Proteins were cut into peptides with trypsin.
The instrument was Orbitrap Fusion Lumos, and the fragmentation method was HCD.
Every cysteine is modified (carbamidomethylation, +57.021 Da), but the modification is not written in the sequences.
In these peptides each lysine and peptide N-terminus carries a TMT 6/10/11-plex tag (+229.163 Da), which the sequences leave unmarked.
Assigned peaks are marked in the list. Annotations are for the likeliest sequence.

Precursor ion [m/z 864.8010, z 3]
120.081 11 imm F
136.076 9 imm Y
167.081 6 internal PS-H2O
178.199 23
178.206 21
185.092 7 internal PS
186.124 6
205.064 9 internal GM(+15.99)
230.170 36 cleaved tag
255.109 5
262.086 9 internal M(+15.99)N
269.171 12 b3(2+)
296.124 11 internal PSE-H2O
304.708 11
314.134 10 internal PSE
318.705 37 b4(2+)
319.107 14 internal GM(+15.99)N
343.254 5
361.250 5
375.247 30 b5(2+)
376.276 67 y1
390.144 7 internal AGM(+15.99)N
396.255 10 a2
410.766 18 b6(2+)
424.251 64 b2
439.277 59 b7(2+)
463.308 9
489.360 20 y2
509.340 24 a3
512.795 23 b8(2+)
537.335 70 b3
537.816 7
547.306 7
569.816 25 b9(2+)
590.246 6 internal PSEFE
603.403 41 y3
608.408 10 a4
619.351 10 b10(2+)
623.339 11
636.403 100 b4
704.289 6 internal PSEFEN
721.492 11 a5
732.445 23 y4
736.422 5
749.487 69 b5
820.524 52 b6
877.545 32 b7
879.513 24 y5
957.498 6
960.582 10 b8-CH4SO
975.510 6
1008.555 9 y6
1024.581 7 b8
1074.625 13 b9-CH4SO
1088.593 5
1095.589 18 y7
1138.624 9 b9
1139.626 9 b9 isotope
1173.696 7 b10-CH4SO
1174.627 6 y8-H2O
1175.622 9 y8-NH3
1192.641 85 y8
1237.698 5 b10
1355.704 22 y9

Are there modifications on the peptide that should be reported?
Yes, it carries oxidation on M8.

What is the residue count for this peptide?
Its length is 19 residues.

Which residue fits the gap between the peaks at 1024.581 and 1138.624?
They sit 114.043 apart, and that matches asparagine (N) (residue mass 114.043).

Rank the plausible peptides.
GHIVLAGM(+15.99)NVYPSEFENIK (confidence 0.99)

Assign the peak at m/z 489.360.
m/z: 489.360 | Ion: y2 | Description: the last 2 residues (IK), charge 1+

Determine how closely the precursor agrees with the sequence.
The expected m/z is 864.8014, making the error -0.5 ppm.

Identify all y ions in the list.
y1, y2, y3, y4, y5, y6, y7, y8 and y9.

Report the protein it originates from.
Protein disulfide-isomerase A5 (Pdia5, Q921X9), residues 199 to 217.